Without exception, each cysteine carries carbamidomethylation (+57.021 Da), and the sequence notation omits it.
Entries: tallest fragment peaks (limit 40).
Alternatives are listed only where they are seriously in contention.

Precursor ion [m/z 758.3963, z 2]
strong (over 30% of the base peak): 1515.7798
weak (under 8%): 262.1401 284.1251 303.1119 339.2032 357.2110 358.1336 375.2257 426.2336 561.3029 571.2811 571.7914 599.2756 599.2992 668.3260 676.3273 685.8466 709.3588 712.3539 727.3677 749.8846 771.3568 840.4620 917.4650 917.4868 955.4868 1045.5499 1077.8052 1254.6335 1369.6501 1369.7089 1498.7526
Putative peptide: KLDNQQLDWLDK (prob. 0.99)
Chemical formula: C67H106N18O22
Calculated mass: 1514.7729 Da
Error: +3.4 ppm
Intensity explained: 88%
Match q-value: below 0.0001
Precursor neutral mass: 1514.778 Da
Marked peaks: 262.14 (y(2)); 339.20 (b(3)-H2O); 357.21 (b(3)); 358.13 (internal DNQ); 375.23 (y(3)); 561.30 (y(4)); 571.28 (b(9) 2+); 676.33 (y(5)); 685.85 (y(11)-NH3 2+); 709.36 (b(6)-H2O); 727.37 (b(6)); 749.88 (precursor-NH3 2+); 840.46 (b(7)); 917.47 (y(7)); 955.49 (b(8)); 1045.55 (y(8)); 1254.63 (b(10)); 1369.65 (b(11)); 1515.78 (precursor)

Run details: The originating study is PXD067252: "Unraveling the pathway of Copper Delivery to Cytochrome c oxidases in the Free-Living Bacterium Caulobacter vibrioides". Sample organism: Caulobacter vibrioides NA1000. The sample: strain: NA1000; material: whole cells. Enzymatic digestion was performed using trypsin. Tandem mass spectra were obtained on timsTOF Pro.